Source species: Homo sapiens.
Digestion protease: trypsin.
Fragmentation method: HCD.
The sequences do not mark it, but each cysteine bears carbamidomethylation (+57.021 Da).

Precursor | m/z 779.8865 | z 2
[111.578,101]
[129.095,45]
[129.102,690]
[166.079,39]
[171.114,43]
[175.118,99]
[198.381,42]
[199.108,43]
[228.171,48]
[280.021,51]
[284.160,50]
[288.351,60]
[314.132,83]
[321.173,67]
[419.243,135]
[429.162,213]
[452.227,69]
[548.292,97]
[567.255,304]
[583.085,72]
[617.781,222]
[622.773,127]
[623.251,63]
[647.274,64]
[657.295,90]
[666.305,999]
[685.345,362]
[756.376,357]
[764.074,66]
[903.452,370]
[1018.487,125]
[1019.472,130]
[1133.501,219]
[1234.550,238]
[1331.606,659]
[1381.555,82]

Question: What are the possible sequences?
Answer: VKPTDDFAHEMIR
Assignment confidence: firm

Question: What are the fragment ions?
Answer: y11 2+ = 666.305; y11 = 1331.606; y7 = 903.452; y5 = 685.345; y6 = 756.376; y9 2+ = 567.255; y10 = 1234.550; y10 2+ = 617.781; y9 = 1133.501; int PTDD = 429.162; y3 = 419.243; y8 = 1018.487; y1 = 175.118; y4 = 548.292; y11-H2O 2+ = 657.295; int PTD = 314.132; y7 2+ = 452.227; b2 = 228.171; int PT-CO = 171.114; int PT = 199.108

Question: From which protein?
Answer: Kinesin-like protein KIF9 (KIF9, Q9HAQ2), residues 13 to 25.